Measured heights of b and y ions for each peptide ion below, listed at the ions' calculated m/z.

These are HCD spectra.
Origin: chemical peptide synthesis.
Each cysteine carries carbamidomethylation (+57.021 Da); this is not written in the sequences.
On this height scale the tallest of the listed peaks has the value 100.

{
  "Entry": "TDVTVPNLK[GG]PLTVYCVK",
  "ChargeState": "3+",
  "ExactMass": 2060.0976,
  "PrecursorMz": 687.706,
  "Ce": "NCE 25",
  "data": {"773.427": [100, "y(12)++"], "979.528": [45, "y(8)"], "980.532": [18, "y(16)++"], "217.082": [16, "b(2)"], "490.268": [15, "y(8)++"], "822.961": [12, "y(13)++"], "417.198": [10, "b(4)"], "769.391": [10, "y(6)"], "923.019": [10, "y(15)++"], "873.485": [9, "y(14)++"], "316.150": [8, "b(3)"], "516.266": [6, "b(5)"], "569.275": [5, "y(4)"], "611.337": [5, "y(9)++"], "668.344": [4, "y(5)"], "882.475": [3, "y(7)"], "1082.584": [3, "b(9)"], "406.212": [2, "y(3)"], "667.879": [2, "y(10)++"], "840.446": [2, "b(8)"], "1221.666": [2, "y(9)"], "1545.846": [2, "y(12)"], "541.796": [1, "b(9)++"], "724.900": [1, "y(11)++"]}
}

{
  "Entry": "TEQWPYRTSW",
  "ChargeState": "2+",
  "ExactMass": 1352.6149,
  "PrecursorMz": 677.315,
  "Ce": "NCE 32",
  "data": {"809.394": [100, "y(6)"], "995.473": [27, "y(7)"], "359.156": [22, "b(3)"], "231.098": [17, "b(2)"], "1123.532": [8, "y(8)"], "405.201": [6, "y(6)++"], "712.341": [6, "y(5)"], "545.235": [5, "b(4)"], "205.097": [4, "y(1)"], "549.278": [4, "y(4)"], "292.129": [2, "y(2)"], "961.453": [2, "b(7)"], "1149.532": [1, "b(9)"]}
}

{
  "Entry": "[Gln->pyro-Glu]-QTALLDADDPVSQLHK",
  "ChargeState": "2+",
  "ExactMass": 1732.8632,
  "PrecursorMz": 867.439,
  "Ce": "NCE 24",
  "data": {"397.208": [100, "b(4)"], "1224.585": [67, "y(11)"], "808.468": [62, "y(7)"], "510.292": [51, "b(5)"], "1109.559": [33, "y(10)"], "1038.521": [29, "y(9)"], "669.338": [26, "y(12)++"], "625.319": [25, "b(6)"], "923.495": [23, "y(8)"], "1337.670": [20, "y(12)"], "612.346": [19, "y(5)"], "147.113": [12, "y(1)"], "612.796": [12, "y(11)++"], "725.880": [12, "y(13)++"], "284.172": [11, "y(2)"], "696.356": [11, "b(7)"], "555.283": [8, "y(10)++"], "397.256": [7, "y(3)"], "525.314": [7, "y(4)"], "1587.765": [7, "b(15)"], "761.399": [6, "y(14)++"], "926.410": [3, "b(9)"], "284.124": [2, "b(3)"], "711.415": [2, "y(6)"], "811.383": [2, "b(8)"], "1023.463": [2, "b(10)"], "1122.531": [2, "b(11)"], "1450.706": [2, "b(14)"], "1209.563": [1, "b(12)"]}
}

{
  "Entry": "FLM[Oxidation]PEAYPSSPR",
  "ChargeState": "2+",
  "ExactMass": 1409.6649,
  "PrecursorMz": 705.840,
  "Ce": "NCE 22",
  "data": {"706.352": [100, "y(6)"], "1003.484": [85, "y(9)"], "408.195": [48, "b(3)"], "575.763": [40, "y(10)++"], "543.289": [15, "y(5)"], "261.160": [6, "b(2)"], "868.391": [6, "b(7)"], "502.246": [4, "y(9)++"], "777.389": [4, "y(7)"], "1150.520": [4, "y(10)"], "272.172": [2, "y(2)"], "632.306": [2, "y(11)++"], "634.291": [1, "b(5)"], "906.432": [1, "y(8)"]}
}

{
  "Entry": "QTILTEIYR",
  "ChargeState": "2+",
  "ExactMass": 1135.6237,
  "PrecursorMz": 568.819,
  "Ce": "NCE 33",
  "data": {"681.357": [100, "y(5)"], "794.441": [81, "y(6)"], "907.525": [58, "y(7)"], "580.309": [35, "y(4)"], "175.119": [21, "y(1)"], "451.266": [19, "y(3)"], "230.114": [14, "b(2)"], "1008.572": [12, "y(8)"], "338.182": [11, "y(2)"], "343.198": [4, "b(3)"]}
}

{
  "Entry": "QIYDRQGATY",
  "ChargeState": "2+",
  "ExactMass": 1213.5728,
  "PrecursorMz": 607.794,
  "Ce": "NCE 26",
  "data": {"973.437": [100, "y(8)"], "283.129": [41, "y(2)"], "182.081": [33, "y(1)"], "810.374": [19, "y(7)"], "242.150": [16, "b(2)"], "932.458": [14, "b(8)"], "517.257": [9, "b(9)++"], "695.347": [9, "y(6)"], "1033.506": [7, "b(9)"], "1086.521": [6, "y(9)"], "487.222": [4, "y(8)++"], "466.733": [3, "b(8)++"], "804.400": [3, "b(6)"], "539.246": [2, "y(5)"], "543.764": [2, "y(9)++"], "676.341": [2, "b(5)"], "861.421": [2, "b(7)"], "354.166": [1, "y(3)"]}
}

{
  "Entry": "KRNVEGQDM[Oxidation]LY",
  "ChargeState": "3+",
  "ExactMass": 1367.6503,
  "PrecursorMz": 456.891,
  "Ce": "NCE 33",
  "data": {"464.236": [100, "b(8)++"], "182.081": [40, "y(1)"], "406.722": [13, "b(7)++"], "537.753": [12, "b(9)++"], "627.357": [10, "b(5)"], "927.464": [9, "b(8)"], "295.165": [4, "y(2)"], "812.437": [4, "b(7)"], "684.379": [3, "b(6)"], "314.182": [2, "b(5)++"], "342.693": [2, "b(6)++"], "399.246": [2, "b(3)"], "498.315": [2, "b(4)"], "1074.500": [2, "b(9)"], "249.661": [1, "b(4)++"], "594.296": [1, "b(10)++"]}
}

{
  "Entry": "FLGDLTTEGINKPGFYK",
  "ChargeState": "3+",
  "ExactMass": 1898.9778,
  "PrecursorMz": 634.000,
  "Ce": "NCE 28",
  "data": {"820.420": [100, "y(15)++"], "261.160": [15, "b(2)"], "876.962": [14, "y(16)++"], "677.854": [12, "y(12)++"], "611.319": [11, "y(5)"], "734.396": [11, "y(13)++"], "1023.562": [10, "y(9)"], "853.457": [7, "y(7)"], "627.330": [6, "y(11)++"], "791.909": [5, "y(14)++"], "1152.605": [5, "y(10)"], "1253.652": [5, "y(11)"], "147.113": [3, "y(1)"], "310.176": [3, "y(2)"], "1354.700": [3, "y(12)"], "318.181": [2, "b(3)"], "739.414": [1, "y(6)"]}
}

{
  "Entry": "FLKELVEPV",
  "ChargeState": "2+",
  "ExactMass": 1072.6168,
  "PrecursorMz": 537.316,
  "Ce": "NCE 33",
  "data": {"215.139": [100, "y(2)"], "518.297": [9, "b(4)"], "859.492": [9, "b(7)"], "631.381": [7, "b(5)"], "730.450": [7, "b(6)"], "118.086": [6, "y(1)"], "813.472": [3, "y(7)"], "261.160": [2, "b(2)"], "389.255": [2, "b(3)"], "344.182": [1, "y(3)"]}
}

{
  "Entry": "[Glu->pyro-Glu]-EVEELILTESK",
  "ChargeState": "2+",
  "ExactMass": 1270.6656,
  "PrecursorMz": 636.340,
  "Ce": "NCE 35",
  "data": {"577.319": [100, "y(5)"], "469.193": [85, "b(4)"], "464.235": [60, "y(4)"], "690.403": [60, "y(6)"], "340.150": [49, "b(3)"], "234.145": [42, "y(2)"], "582.277": [29, "b(5)"], "803.487": [29, "y(7)"], "211.108": [23, "b(2)"], "363.187": [19, "y(3)"], "147.113": [18, "y(1)"], "932.530": [14, "y(8)"], "695.361": [5, "b(6)"]}
}

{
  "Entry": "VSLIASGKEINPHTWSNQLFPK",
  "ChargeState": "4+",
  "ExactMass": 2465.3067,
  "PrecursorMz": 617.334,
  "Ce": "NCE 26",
  "data": {"789.753": [100, "y(21)+++"], "760.743": [84, "y(20)+++"], "723.048": [56, "y(19)+++"], "685.353": [48, "y(18)+++"], "187.108": [26, "b(2)"], "244.166": [18, "y(2)"], "1019.531": [11, "y(8)"], "661.674": [9, "y(17)+++"], "1027.526": [9, "y(18)++"], "1120.579": [8, "y(9)"], "147.113": [7, "y(1)"], "817.438": [7, "b(15)++"], "629.322": [6, "y(10)++"], "673.875": [5, "b(13)++"], "677.849": [5, "y(11)++"], "833.452": [5, "y(7)"], "948.492": [5, "y(16)++"], "992.008": [5, "y(17)++"], "300.192": [3, "b(3)"], "413.276": [3, "b(4)"], "741.723": [3, "b(20)+++"], "746.420": [3, "y(6)"], "855.934": [3, "y(14)++"], "391.234": [2, "y(3)"], "560.793": [2, "y(9)++"], "612.320": [2, "b(17)+++"]}
}

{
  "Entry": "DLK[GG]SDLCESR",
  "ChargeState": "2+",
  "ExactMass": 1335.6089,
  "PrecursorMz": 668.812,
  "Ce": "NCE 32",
  "data": {"866.367": [100, "y(7)"], "471.256": [27, "b(3)"], "779.335": [25, "y(6)"], "554.756": [23, "y(8)++"], "175.119": [21, "y(1)"], "664.308": [19, "y(5)"], "1108.505": [17, "y(8)"], "551.224": [15, "y(4)"], "262.151": [10, "y(2)"], "391.194": [4, "y(3)"], "229.118": [3, "b(2)"], "558.288": [3, "b(4)"], "611.298": [3, "y(9)++"]}
}

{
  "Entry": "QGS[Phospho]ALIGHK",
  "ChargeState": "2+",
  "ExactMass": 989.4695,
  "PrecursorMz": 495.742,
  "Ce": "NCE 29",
  "data": {"341.193": [100, "y(3)"], "454.277": [92, "y(4)"], "147.113": [40, "y(1)"], "567.361": [40, "y(5)"], "284.172": [21, "y(2)"], "638.398": [17, "y(6)"], "844.371": [11, "b(8)"], "422.689": [9, "b(8)++"], "186.087": [7, "b(2)"], "403.202": [6, "y(7)++"], "805.397": [6, "y(7)"], "862.418": [5, "y(8)"]}
}

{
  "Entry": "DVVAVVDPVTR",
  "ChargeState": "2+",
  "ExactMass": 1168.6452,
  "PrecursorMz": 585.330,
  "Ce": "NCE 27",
  "data": {"686.383": [100, "y(6)"], "856.489": [93, "y(8)"], "472.288": [87, "y(4)"], "215.103": [85, "b(2)"], "385.208": [78, "b(4)"], "314.171": [72, "b(3)"], "785.452": [70, "y(7)"], "587.315": [48, "y(5)"], "484.277": [27, "b(5)"], "955.557": [22, "y(9)"], "393.229": [7, "y(7)++"], "478.282": [6, "y(9)++"], "175.119": [3, "y(1)"], "583.345": [3, "b(6)"], "276.167": [2, "y(2)"], "428.748": [1, "y(8)++"]}
}